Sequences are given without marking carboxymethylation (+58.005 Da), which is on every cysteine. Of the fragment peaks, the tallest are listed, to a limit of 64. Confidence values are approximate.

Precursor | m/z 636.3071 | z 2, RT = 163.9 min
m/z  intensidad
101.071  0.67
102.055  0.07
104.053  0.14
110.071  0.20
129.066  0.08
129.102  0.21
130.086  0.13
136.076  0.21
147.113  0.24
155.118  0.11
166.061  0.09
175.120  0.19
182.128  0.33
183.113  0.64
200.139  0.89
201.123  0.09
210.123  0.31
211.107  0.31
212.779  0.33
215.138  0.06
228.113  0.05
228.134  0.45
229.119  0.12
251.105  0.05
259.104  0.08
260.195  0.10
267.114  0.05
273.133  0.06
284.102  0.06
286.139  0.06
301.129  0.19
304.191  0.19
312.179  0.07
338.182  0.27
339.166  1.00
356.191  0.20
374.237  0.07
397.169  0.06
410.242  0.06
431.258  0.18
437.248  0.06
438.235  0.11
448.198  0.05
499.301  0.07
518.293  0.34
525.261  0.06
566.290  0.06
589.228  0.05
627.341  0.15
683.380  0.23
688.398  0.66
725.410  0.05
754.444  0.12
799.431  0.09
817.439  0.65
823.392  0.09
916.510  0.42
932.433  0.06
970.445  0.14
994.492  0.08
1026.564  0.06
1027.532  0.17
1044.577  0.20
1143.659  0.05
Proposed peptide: IDMNDPSNPIR
Probability: 0.50
Neutral mass: 1270.600 Da
Matched peaks:
175.120	y1
499.301	y4
683.380	y6
229.119	b2
589.228	b5
211.107	b2-H2O
201.123	a2
104.053	Imm-M

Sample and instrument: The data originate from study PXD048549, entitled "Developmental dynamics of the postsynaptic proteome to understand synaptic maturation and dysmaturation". Species in the dataset: Callithrix jacchus and Mus musculus. Experimental condition: health: normal; time: adult; extract: postsynaptic density fraction. Proteolysis: trypsin. The peptide ions were fragmented by HCD; the mass spectrometer was Q Exactive HF-X.